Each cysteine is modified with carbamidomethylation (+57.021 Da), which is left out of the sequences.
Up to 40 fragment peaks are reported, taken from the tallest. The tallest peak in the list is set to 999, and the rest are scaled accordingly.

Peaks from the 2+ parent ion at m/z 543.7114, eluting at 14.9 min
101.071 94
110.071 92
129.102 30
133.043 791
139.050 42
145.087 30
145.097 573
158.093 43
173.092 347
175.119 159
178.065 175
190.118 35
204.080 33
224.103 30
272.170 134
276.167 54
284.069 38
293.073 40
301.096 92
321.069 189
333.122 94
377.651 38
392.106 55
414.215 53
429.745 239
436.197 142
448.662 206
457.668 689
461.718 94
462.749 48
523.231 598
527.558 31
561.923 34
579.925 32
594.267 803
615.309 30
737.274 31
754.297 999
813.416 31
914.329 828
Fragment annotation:
133.043	imm C(cam)
145.097	a2
158.093	y1-NH3
173.092	b2
175.119	y1
276.167	y2
293.073	int CC-CO
321.069	int CC
333.122	b3
377.651	y6(2+)
392.106	int ACC
436.197	y3
448.662	y7-H2O(2+)
457.668	y7(2+)
523.231	y4
594.267	y5
737.274	y6-NH3
754.297	y6
914.329	y7
First choice: TACCASCTR - 99%
Mass error: +2.8 ppm | Explained intensity: 83% | Bond coverage: 7 of 8 | Residues the ladder does not order: T1-A2

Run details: Sample from Homo sapiens. Sample conditions: material: colorectal tissue, microdissected cells (FFPE); clinical group: adenoma. For digestion, trypsin was used. The method of fragmentation was HCD.